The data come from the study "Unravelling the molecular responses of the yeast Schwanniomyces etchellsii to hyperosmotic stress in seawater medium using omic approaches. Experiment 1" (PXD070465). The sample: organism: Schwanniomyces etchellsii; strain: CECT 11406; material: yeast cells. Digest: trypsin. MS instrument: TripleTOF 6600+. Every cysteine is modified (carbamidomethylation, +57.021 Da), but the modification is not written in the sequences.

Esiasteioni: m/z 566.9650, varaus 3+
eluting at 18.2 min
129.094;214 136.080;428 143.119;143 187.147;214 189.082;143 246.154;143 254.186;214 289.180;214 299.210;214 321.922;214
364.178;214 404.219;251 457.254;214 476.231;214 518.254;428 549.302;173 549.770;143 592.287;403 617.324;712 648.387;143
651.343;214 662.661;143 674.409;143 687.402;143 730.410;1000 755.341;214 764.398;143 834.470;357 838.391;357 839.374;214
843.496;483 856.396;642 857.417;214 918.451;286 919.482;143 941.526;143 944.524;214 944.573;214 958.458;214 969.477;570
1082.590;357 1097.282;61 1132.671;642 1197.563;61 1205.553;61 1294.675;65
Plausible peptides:
1. GSRYQYTLIVNDAAK (99%)
Formula: C75H119N21O24 | Explained intensity: 46% | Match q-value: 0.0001 | Order not shown by the fragments: G1-Q5, D12-K15
Identified fragments: y4 at 404.219, y5 at 518.254, y6 at 617.324, y7 at 730.410, y8 at 843.496, y9 at 944.524, b5 at 592.287, b6 at 755.341, b7 at 856.396, b8 at 969.477, b7-H2O at 838.391, b7-NH3 at 839.374, b8-H2O^2 at 476.231